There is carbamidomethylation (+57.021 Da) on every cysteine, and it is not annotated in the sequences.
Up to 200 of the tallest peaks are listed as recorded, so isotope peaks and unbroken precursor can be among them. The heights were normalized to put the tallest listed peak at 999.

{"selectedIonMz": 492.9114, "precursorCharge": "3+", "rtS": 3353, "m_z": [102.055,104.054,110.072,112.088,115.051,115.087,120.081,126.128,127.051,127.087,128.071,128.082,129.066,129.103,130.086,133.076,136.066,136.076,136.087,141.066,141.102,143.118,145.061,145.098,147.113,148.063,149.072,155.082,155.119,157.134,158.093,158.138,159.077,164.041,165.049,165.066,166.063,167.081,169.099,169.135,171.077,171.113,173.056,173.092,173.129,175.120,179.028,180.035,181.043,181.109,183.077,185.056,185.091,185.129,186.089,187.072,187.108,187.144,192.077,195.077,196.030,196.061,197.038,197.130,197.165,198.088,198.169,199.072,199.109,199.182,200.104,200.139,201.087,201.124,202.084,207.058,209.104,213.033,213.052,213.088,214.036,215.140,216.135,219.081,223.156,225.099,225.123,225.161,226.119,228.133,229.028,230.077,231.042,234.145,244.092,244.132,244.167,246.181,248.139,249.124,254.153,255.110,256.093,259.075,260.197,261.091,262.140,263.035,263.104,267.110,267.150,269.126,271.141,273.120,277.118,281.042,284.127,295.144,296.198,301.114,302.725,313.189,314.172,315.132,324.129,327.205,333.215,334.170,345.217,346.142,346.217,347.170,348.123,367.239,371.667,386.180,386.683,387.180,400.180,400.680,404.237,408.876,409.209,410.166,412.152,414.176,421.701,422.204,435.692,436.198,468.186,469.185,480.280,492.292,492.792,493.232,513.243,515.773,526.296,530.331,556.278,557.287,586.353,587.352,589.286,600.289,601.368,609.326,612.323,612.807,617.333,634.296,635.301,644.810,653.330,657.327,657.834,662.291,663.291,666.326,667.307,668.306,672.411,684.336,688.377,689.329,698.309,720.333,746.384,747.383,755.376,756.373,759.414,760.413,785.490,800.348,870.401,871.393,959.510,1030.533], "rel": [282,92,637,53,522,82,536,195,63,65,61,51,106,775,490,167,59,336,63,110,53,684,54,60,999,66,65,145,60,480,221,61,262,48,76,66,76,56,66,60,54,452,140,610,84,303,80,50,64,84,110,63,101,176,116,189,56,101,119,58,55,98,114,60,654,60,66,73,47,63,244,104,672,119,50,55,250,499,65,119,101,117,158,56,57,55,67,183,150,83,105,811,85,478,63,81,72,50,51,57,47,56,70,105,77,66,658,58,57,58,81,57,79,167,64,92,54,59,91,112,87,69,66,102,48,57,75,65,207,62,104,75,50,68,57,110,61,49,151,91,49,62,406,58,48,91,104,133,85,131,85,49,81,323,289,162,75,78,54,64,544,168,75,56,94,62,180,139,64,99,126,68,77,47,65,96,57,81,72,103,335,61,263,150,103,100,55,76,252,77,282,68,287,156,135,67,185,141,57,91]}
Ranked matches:
1. VAEM[Oxidation]ANVHEFVSK: 99%
PTMs: oxidation on M4 | Formula: C64H101N17O21S | Calculated mass: 1475.7079 Da | Error: +3.0 ppm | Bond coverage: 10 of 12 | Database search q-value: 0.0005 | Source protein: HAlF transporter (PGP related) (haf-7, Q9U275) | Location: 660-672 | Organism: Caenorhabditis elegans | Measured neutral mass: 1475.712 Da | Stretches of unproven order: A5-V7
Peak identities: y(1) (147.113); y(1)-H2O (129.103); a(2) (143.118); immonium H (110.072); immonium F (120.081); y(1)-NH3 (130.086); y(2) (234.145); b(2) (171.113); immonium E (102.055); y(6) (746.384); y(10)-CH4SO++ (557.287); y(2)-H2O (216.135); y(5) (609.326); y(12)++ (689.329); y(12)-CH4SO++ (657.327); y(10)++ (589.286); immonium M (104.054); internal HEF (414.176); y(9) (1030.533); y(4) (480.280); y(9)++ (515.773); y(6) M+1 (747.383); internal VHEF (513.243); y(3) (333.215); y(12)-CH4SO++ M+1 (657.834); internal AEM[Oxidation] (348.123); y(11)-H2O++ (644.810)

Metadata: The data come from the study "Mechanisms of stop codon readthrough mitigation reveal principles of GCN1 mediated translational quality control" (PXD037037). Species in the dataset: Caenorhabditis elegans and Homo sapiens. The protease used was trypsin. MS2 spectra: HCD, acquired on Q Exactive HF.